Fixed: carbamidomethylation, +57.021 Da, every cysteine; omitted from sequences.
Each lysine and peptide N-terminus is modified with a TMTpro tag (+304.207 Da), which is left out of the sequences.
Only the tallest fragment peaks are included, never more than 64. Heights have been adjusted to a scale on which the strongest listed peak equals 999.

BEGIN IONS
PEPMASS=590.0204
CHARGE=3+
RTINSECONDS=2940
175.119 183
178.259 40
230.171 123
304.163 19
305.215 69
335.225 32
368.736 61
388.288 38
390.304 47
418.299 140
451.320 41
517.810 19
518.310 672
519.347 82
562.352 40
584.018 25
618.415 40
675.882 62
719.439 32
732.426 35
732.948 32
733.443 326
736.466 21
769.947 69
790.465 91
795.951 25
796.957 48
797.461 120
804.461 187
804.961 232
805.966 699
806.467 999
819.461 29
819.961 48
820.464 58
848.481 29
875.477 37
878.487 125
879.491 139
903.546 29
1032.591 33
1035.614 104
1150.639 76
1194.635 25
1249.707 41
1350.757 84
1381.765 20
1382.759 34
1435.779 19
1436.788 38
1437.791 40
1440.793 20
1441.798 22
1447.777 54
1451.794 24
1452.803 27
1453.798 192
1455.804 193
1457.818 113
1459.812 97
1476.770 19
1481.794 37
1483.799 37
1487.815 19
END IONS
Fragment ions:
175.119,y1 +R
304.163,y2 +E
736.466,y3 +K
368.736,y3(2+)
1035.614,y6 +GLE
518.310,y6(2+)
1150.639,y7 +D
1249.707,y8 +V
1350.757,y9 +T
675.882,y9(2+)
418.299,b1 +L
519.347,b2 +T
618.415,b3 +V
733.443,b4 +D
790.465,b5 +G
903.546,b6 +L
1032.591,b7 +E
732.948,b8(2+) +K
719.439,y3-NH3
848.481,y4-NH3
390.304,a1
584.018,precursor-H2O(3+)
305.215,whole tag
What it could be:
- LTVDGLEKER (confidence 0.99)
Elemental formula: C65[13C]14H136N16[15N]4O24
Monoisotopic mass: 1767.0387 Da
Explained intensity: 35%
Cleavages seen: 9 of 9
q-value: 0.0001
Species: Mus musculus
Precursor neutral mass: 1767.039 Da
Order not fixed by the main ion series: none

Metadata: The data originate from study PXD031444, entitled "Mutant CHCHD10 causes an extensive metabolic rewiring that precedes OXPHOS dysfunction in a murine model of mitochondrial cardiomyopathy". Sampled organism(s): Mus musculus. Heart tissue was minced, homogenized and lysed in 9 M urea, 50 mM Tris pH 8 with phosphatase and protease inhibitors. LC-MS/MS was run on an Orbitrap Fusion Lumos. Peptides were produced with trypsin as the protease. The measurements used Orbitrap Fusion Lumos as the mass spectrometer and HCD for fragmentation.